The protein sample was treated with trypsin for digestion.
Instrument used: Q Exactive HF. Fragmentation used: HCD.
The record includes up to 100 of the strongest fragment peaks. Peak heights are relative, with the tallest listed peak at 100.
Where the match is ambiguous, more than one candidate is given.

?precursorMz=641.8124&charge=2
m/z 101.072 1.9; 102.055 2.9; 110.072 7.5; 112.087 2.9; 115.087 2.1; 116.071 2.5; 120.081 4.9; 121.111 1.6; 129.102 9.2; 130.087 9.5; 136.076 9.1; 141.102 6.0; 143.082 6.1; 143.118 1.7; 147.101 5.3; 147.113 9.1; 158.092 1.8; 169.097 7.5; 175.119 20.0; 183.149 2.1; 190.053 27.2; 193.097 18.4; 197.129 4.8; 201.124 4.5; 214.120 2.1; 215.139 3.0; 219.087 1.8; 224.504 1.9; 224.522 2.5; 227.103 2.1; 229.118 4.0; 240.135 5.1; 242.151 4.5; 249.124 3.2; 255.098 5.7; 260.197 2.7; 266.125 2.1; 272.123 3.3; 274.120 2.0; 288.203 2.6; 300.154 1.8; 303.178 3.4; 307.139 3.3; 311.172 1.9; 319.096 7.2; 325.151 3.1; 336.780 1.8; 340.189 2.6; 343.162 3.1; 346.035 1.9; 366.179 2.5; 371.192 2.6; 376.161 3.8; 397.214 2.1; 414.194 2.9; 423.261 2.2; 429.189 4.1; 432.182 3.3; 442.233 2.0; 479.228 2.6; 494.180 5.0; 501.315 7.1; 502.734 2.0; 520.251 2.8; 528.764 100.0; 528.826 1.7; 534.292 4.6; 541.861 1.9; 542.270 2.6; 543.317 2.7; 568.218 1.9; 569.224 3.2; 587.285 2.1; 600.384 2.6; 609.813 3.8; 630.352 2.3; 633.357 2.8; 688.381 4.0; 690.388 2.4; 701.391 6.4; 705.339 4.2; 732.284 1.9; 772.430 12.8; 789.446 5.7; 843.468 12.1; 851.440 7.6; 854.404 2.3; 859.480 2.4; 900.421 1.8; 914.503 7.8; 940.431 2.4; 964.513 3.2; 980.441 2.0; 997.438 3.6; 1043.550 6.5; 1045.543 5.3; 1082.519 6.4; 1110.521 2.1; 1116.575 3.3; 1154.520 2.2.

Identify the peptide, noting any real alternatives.
(+42.01)-M(+15.99)EIYHQYIK [very strong, 99%]

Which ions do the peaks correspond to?
147.113 (y1+), 260.197 (y2+), 423.261 (y3+), 688.381 (y5+), 851.440 (y6+), 190.053 (b1+), 319.096 (b2+), 432.182 (b3+), 129.102 (y1-H2O+), 130.087 (y1-NH3+), 534.292 (y4-NH3+), 255.098 (b2-CH4SO+), 609.813 (prec-CH4SO++), 101.072 (imm. Q), 102.055 (imm. E), 110.072 (imm. H), 136.076 (imm. Y)

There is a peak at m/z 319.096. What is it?
The annotation at m/z 319.096 is b2+, which stands for the first 2 residues (ME), charge 1+.